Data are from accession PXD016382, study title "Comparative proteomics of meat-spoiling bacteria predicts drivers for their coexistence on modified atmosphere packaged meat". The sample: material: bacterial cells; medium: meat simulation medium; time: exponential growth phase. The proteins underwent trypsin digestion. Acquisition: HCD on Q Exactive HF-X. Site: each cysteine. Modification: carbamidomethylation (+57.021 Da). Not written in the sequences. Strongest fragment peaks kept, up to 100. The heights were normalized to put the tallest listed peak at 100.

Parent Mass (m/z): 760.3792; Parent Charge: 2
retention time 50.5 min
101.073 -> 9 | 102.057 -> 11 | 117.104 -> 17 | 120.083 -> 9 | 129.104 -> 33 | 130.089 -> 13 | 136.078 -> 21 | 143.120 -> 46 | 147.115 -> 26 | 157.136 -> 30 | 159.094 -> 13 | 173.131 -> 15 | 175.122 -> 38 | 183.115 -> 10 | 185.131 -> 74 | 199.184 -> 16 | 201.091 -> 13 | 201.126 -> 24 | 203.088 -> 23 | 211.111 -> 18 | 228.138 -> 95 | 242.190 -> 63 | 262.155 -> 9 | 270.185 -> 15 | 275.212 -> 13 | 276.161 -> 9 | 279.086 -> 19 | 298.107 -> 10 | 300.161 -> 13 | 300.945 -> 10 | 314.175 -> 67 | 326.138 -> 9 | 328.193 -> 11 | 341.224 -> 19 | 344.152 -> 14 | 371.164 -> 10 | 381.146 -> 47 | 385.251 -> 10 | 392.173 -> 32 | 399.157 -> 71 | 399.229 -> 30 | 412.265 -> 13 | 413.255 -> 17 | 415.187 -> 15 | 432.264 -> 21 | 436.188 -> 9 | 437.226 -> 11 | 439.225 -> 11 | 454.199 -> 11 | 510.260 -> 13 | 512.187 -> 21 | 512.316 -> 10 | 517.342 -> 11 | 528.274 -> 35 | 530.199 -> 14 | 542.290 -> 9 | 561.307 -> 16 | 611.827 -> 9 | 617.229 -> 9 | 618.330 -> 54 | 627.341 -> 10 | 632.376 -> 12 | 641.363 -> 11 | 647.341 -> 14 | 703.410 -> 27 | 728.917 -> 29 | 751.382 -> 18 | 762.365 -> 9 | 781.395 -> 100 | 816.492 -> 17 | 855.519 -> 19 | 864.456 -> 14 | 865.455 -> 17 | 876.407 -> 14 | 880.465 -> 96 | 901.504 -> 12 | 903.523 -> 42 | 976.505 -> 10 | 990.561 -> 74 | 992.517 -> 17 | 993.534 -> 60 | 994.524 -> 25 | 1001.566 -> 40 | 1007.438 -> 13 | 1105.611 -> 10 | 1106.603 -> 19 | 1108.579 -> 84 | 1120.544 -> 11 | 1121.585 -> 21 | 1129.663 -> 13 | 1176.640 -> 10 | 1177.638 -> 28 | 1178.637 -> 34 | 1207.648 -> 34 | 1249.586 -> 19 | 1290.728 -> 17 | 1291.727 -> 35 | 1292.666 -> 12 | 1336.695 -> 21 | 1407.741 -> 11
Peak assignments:
m/z 147.115: y1
m/z 275.212: y2
m/z 517.342: y4
m/z 632.376: y5
m/z 703.410: y6
m/z 816.492: y7
m/z 903.523: y8
m/z 990.561: y9
m/z 561.307: y10²⁺
m/z 611.827: y11²⁺
m/z 298.107: b3
m/z 399.157: b4
m/z 530.199: b5
m/z 617.229: b6
m/z 129.104: y1-H2O
m/z 130.089: y1-NH3
m/z 381.146: b4-H2O
m/z 512.187: b5-H2O
m/z 371.164: a4
m/z 751.382: precursor-H2O²⁺
m/z 101.073: Imm-Q
m/z 102.057: Imm-E
Suggested sequence: (-17.03)-QGETMSSLADELKK [confident]
Mods: cyclisation to pyroglutamate on the N-terminus
Elemental formula: C63H106N16O25S
Mass error: +13.3 ppm
Explained intensity: 21%
Cleavages seen: 10 of 13
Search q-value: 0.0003
Measured neutral mass: 1518.744 Da
Residues the ladder does not order: Q1-E3, E11-L12
Likely also present: IAEVDIVYGEGISR (2+), giving y1 175.122, b2 185.131, y2 262.155, b3 314.175, y4 432.264, b5 528.274, y6 618.330, b6 641.363, y7 781.395, y8 880.465, y10 1108.579, y11 1207.648, y12 1336.695